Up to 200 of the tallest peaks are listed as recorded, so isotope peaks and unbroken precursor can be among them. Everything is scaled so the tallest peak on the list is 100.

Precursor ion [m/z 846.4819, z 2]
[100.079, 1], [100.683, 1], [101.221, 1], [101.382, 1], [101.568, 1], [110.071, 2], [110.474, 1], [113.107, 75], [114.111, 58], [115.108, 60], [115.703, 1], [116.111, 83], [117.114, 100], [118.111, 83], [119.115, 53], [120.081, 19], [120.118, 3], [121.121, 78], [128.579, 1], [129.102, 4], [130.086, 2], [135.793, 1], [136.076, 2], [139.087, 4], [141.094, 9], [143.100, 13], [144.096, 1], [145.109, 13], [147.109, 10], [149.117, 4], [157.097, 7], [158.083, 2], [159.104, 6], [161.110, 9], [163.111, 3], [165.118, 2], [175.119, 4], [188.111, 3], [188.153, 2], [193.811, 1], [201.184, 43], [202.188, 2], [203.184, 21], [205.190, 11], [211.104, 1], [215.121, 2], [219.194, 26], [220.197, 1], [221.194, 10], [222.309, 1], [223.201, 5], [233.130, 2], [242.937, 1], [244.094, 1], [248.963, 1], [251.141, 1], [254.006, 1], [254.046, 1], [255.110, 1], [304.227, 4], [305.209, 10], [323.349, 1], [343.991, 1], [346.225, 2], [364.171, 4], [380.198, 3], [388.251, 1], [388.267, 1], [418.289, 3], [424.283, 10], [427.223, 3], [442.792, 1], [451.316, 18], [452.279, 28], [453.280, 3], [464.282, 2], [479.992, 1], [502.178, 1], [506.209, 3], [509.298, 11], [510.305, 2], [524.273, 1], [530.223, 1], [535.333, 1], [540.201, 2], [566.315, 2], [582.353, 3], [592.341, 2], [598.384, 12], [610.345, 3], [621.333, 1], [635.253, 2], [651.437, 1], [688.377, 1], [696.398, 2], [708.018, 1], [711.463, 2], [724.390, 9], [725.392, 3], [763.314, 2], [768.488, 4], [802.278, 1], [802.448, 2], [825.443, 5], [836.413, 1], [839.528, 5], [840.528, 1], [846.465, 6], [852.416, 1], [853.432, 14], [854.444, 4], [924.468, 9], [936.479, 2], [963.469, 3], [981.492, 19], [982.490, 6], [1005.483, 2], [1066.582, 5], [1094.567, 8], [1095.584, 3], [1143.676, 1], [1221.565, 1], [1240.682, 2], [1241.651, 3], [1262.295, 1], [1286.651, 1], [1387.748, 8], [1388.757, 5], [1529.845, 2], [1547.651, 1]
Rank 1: [iTRAQ8plex]-FGTNEAGLFK[iTRAQ8plex]
Match confidence: 0.99
PTMs: an iTRAQ 8-plex tag on the N-terminus and an iTRAQ 8-plex tag on K10
Elemental formula: C64[13C]14H122N18[15N]2O21
Mass error: -0.7 ppm
Bond coverage: 9 of 9
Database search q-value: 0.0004
Protein: Annexin (PHATR_44109, B5Y5D4)
Residues: 198-207
Neutral mass: 1690.949 Da
Order taken from the database: none
Explained peaks:
reporter	113.107
reporter	114.111
reporter	115.108
reporter	116.111
reporter	117.114
reporter	118.111
reporter	119.115
reporter	120.118
reporter	121.121
intact tag	305.209
a1+	424.283
y1+	451.316
b1+	452.279
b1+ M+1	453.280
b2+	509.298
b2+ M+1	510.305
a3+	582.353
y8++	592.341
y2+	598.384
b3+	610.345
a4+	696.398
y3+	711.463
b4+	724.390
b4+ M+1	725.392
y4+	768.488
a5+	825.443
b5-NH3+	836.413
y5+	839.528
y5+ M+1	840.528
b5+	853.432
b6+	924.468
b7-H2O+	963.469
b7+	981.492
b7+ M+1	982.490
a8+	1066.582
b8+	1094.567
y9+	1240.682
b9+	1241.651

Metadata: Sample organism: Phaeodactylum tricornutum. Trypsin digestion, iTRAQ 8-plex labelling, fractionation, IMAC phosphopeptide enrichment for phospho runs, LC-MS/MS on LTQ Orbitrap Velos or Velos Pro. Sample details: material: cells. Proteolysis was carried out with trypsin. MS instrument: LTQ Orbitrap Velos.